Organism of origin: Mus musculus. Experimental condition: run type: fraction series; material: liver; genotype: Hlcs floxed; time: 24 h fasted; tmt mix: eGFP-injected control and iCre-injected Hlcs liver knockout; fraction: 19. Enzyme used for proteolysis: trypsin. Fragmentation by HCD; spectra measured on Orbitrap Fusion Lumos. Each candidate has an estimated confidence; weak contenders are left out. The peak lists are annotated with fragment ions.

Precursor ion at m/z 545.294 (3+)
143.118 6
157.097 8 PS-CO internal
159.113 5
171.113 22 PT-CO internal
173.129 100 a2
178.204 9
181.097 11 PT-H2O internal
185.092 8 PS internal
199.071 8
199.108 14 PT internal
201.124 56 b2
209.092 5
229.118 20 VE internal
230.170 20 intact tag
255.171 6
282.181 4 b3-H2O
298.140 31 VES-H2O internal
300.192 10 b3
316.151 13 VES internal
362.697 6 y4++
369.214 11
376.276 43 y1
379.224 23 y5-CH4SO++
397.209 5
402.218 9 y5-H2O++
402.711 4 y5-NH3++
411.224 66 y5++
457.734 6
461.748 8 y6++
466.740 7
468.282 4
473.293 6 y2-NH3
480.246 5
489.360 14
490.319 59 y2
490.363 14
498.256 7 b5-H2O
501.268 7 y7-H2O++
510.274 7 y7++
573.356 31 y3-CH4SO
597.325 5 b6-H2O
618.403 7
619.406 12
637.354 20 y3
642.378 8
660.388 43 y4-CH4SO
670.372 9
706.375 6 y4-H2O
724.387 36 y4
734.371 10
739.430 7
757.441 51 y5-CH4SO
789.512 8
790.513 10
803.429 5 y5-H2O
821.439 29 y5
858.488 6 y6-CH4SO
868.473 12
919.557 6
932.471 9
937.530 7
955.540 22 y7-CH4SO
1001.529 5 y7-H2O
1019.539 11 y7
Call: SLVESVPTPSM[Oxidation]NK[TMT6plex]
Confidence: very strong, 99%
Monoisotopic mass: 1632.8596 Da | Share of listed intensity explained: 80% | Cleavages seen: 9 of 12 | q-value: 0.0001 | Taxon: Mus musculus | Precursor neutral mass: 1632.860 Da | Order not shown by the fragments: S1-L2, E4-V6